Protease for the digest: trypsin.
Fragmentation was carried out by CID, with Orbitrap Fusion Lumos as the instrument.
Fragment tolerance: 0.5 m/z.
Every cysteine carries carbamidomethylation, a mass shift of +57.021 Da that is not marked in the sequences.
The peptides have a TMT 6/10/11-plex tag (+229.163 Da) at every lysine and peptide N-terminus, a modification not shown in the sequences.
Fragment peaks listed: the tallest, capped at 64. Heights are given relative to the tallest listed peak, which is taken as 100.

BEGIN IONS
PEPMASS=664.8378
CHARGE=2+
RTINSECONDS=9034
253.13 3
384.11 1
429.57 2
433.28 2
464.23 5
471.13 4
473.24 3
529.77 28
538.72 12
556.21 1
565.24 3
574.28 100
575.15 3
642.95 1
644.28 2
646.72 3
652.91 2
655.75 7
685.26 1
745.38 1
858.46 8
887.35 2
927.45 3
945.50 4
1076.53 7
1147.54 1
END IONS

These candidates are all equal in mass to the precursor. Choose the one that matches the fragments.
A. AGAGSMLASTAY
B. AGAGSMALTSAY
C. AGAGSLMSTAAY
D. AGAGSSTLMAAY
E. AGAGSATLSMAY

Select E (AGAGSATLSMAY).

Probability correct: 99%
Assigned peaks: y2 at 253.13, y3 at 384.11, y4 at 471.13, y6 at 685.26, b6 at 644.28, b7 at 745.38, b8 at 858.46, b9 at 945.50, b10 at 1076.53, b11 at 1147.54, b9-H2O at 927.45, p-H2O++ at 655.75